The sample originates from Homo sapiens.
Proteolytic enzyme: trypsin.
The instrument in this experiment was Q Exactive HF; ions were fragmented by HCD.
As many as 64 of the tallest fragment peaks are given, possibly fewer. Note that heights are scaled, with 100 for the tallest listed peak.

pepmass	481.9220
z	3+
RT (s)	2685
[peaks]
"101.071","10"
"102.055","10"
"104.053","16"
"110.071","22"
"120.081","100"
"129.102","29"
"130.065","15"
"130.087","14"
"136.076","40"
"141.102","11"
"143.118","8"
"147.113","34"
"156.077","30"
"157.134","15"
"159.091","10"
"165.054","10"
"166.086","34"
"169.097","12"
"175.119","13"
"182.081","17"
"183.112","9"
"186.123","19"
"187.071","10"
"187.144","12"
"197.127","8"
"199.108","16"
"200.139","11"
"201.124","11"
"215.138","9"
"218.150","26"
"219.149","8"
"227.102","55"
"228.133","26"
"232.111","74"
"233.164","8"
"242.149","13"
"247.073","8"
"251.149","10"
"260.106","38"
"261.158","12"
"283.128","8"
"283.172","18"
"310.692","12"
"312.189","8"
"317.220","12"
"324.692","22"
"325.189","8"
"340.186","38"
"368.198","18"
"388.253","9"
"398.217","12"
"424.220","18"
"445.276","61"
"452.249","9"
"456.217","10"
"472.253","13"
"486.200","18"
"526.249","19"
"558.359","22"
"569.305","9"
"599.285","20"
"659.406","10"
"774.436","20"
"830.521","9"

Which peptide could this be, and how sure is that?
C[Carbamidomethyl]VPEIADTLGAVAK [near certain]

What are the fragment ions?
102.055 immonium E; 129.102 y1-H2O+; 130.087 y1-NH3+; 147.113 y1+; 200.139 y2-H2O+; 201.124 y2-NH3+; 218.150 y2+; 228.133 internal-GAV; 232.111 a2+; 242.149 internal-LGA; 260.106 b2+; 317.220 y3+; 340.186 internal-PEI; 388.253 y4+; 445.276 y5+; 486.200 b4+; 526.249 internal-PEIAD; 558.359 y6+; 599.285 b5+; 659.406 y7+; 774.436 y8+

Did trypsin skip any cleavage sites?
None were missed.

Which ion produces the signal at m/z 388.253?
The ion y4+ gives the peak at m/z 388.253; it corresponds to the last 4 residues (AVAK), charge 1+.